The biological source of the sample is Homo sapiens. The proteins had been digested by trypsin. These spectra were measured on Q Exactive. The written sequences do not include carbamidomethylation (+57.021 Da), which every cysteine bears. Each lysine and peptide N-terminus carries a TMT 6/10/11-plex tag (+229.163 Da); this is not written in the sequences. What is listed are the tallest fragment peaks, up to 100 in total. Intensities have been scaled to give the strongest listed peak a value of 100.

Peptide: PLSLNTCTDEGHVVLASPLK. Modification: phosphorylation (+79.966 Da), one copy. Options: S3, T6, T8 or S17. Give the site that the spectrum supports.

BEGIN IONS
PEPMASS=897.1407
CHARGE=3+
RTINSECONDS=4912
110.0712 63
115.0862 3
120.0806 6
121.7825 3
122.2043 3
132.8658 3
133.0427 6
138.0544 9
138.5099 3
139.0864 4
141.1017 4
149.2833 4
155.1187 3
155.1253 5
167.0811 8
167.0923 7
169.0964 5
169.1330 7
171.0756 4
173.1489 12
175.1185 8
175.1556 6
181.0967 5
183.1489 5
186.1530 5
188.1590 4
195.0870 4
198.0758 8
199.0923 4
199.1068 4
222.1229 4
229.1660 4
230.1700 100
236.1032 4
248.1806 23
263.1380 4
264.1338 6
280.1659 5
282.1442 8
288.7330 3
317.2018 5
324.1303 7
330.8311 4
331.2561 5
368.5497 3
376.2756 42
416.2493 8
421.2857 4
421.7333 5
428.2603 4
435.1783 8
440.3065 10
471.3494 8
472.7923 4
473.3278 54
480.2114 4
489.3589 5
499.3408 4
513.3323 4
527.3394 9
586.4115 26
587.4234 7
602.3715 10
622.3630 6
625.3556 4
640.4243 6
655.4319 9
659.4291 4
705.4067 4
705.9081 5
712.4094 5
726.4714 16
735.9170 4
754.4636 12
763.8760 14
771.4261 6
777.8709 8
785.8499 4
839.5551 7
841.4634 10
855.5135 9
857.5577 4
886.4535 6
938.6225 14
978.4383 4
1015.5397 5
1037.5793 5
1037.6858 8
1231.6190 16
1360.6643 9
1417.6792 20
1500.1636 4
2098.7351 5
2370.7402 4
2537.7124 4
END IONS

Result: site S17, PLSLNTCTDEGHVVLAS[+79.9663]PLK. For b9 at 1231.6190, b10 at 1360.6643 and b11 at 1417.6792, S17 gives a match and placement on T8 gives none. ion(s): b9 at 1231.6190, b10 at 1360.6643 and b11 at 1417.6792 | fits: S17 | does not fit: T6. The signal assigned to b5 at 754.4636, b9 at 1231.6190 and b11 at 1417.6792 is compatible with S17 and not with S3.

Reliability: confident
Explained peaks: 110.0712 immonium H, 133.0427 immonium C(cam), 230.1700 intact tag, 324.1303 int EGH, 376.2756 y1, 440.3065 b2, 471.3494 y2-18, 489.3589 y2, 499.3408 a3, 527.3394 b3, 586.4115 y3, 640.4243 b4, 655.4319 y4-98, 726.4714 y5-98, 754.4636 b5, 777.8709 b12^2, 839.5551 y6-98, 855.5135 b6, 938.6225 y7-98, 1015.5397 b7, 1037.6858 y8-98, 1231.6190 b9, 1360.6643 b10, 1417.6792 b11